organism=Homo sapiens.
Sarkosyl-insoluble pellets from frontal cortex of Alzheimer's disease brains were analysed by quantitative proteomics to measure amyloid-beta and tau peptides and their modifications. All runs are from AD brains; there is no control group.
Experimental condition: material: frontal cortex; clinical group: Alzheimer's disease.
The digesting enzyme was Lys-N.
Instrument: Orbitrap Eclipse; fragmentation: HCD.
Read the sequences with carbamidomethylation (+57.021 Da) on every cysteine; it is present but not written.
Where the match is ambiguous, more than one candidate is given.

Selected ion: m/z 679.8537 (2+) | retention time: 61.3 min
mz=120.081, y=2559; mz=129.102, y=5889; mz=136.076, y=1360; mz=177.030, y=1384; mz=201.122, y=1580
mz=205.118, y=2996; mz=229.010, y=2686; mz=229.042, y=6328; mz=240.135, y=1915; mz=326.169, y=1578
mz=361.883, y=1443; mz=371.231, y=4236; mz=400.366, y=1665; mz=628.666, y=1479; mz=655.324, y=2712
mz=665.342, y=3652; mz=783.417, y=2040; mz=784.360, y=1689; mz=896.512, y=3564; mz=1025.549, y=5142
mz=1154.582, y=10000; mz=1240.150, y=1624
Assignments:
- b10, 1154.582
- b9, 1025.549
- b3, 371.231
- b8, 896.512
- y2, 205.118
- internal PVESIE, 655.324
- b7, 783.417
- b2-H2O, 240.135
- internal SI, 201.122
- internal PVE, 326.169
Shortlist:
- KEIPVESIEEVS	high, 90%
Theoretical neutral mass: 1357.6977 Da
Precursor mass error: -3.6 ppm
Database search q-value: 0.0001
Source protein: Protein O-GlcNAcase (OGA, O60502)
Order not fixed by the main ion series: K1-I3, P4-S7, V11-S12